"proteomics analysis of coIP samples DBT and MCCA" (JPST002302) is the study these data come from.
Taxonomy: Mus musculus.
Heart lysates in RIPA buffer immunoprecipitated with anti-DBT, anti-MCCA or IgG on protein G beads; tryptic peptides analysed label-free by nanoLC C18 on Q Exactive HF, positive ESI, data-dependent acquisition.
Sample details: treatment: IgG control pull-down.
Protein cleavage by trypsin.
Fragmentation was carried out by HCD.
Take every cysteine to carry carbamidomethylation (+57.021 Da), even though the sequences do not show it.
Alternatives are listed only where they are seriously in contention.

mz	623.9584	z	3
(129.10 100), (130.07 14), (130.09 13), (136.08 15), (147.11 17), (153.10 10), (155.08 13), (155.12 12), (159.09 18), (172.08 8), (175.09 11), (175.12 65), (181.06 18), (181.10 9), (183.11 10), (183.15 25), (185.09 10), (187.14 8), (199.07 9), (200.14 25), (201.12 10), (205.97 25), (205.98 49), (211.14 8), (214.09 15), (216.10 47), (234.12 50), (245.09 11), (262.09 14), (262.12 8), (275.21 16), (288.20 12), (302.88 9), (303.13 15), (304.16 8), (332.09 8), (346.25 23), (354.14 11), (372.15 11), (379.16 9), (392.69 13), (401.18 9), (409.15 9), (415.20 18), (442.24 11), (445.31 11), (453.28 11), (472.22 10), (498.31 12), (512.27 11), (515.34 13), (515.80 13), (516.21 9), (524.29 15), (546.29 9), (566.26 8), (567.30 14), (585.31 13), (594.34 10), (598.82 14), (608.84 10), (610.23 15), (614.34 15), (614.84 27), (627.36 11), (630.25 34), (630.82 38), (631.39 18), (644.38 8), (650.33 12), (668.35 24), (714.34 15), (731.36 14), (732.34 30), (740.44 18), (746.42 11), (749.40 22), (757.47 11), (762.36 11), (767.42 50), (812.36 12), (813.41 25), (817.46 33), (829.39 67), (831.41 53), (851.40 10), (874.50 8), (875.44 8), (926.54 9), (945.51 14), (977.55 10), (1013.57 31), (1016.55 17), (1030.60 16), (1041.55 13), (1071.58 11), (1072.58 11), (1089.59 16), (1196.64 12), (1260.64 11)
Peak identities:
- y1, 147.11
- y2, 275.21
- y3, 346.25
- y4, 445.31
- y5, 631.39
- y6, 746.42
- y7, 817.46
- y8, 945.51
- y9, 1016.55
- y11, 1260.64
- y11^2, 630.82
- y13^2, 731.36
- b2, 262.12
- b3, 409.15
- b5, 610.23
- y1-H2O, 129.10
- y1-NH3, 130.09
- y11-CH4SO, 1196.64
- y11-CH4SO^2, 598.82
- b2-NH3, 245.09
- a2, 234.12
- Imm-W, 159.09
Putative peptide: NFM[Oxidation]NSPM[Oxidation]AQADWVAKK (confidence 99%)
Precursor mass error: -0.8 ppm
Bonds covered: 12 of 15
From protein: Myosin-11 (Myh11, O08638)
Species: Mus musculus
Neutral mass: 1868.853 Da